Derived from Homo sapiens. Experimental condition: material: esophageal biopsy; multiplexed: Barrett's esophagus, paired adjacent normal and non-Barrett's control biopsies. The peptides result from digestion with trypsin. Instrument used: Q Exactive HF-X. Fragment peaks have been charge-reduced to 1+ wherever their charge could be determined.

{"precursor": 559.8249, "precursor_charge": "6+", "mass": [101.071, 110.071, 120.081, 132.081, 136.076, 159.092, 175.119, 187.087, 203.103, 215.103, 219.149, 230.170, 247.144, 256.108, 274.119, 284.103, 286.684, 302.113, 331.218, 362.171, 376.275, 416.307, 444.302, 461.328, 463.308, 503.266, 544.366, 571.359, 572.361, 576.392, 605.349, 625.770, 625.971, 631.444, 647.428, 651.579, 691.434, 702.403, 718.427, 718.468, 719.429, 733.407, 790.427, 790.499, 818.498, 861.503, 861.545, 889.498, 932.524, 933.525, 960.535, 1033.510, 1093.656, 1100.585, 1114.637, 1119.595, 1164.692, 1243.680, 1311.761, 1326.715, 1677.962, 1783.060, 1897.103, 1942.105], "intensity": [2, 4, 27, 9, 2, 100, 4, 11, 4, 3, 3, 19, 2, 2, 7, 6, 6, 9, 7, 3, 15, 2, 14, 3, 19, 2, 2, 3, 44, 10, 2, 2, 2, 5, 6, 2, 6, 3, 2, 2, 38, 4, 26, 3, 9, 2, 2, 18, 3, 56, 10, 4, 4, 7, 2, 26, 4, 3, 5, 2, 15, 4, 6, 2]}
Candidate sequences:
1. [+229.1629]-TQEREQIMVLNNK[+229.1629]FASFIDK[+229.1629]VR	0.90
Formula: C141[13C]12H252N37[15N]3O41S; Theoretical neutral mass: 3352.8898 Da; Mass error: +4.7 ppm; Explained intensity: 14%; Bond coverage: 8 of 21; Protein: Keratin, type II cytoskeletal 1b (KRT77, Q7Z794); Location: 162-183
Assigned peaks: {"175.119": "y1", "631.444": "y3", "1093.656": "y7", "1164.692": "y8", "1311.761": "y9", "1783.060": "y11", "1897.103": "y12", "331.218": "b1", "101.071": "immonium Q", "120.081": "immonium F", "230.170": "intact tag"}